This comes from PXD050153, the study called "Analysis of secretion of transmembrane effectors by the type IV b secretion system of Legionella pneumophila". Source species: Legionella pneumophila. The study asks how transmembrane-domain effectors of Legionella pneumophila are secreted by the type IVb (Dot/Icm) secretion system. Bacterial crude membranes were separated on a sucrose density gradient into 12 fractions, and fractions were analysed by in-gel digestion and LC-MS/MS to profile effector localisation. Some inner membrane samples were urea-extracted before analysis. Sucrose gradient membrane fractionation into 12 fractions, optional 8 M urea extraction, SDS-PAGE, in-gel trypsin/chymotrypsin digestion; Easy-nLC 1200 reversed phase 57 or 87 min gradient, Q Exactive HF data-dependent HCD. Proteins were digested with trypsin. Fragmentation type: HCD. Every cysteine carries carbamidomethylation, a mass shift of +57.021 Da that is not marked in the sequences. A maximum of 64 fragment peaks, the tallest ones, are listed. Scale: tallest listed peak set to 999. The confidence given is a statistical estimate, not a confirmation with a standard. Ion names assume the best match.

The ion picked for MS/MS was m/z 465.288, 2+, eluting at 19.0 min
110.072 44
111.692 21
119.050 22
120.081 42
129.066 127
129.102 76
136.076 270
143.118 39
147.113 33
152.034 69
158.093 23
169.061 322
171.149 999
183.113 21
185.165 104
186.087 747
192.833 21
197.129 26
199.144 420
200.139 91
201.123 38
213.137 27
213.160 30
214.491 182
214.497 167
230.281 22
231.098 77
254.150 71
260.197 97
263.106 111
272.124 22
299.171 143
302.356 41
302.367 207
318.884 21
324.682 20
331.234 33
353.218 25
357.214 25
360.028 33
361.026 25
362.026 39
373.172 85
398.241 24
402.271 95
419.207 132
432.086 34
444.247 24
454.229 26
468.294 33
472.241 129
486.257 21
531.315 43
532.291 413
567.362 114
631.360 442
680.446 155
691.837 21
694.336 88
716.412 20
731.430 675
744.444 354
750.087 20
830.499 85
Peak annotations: 147.113 = y1 +K | 260.197 = y2 +I | 331.234 = y3 +A | 402.271 = y4 +A | 531.315 = y5 +E | 731.430 = y7 +VT | 830.499 = y8 +V | 199.144 = b2 +VV | 129.102 = y1-H2O | 357.214 = y7-H2O²⁺ | 171.149 = a2 | 272.124 = int(EAA) | 373.172 = int(TEAA)
Possible peptides:
* VVVTEAAIK (confidence 0.99)
PTMs: none
Chemical formula: C42H76N10O13
Explained intensity: 34%
Taxon: Legionella pneumophila
Order not shown by the fragments: V3-T4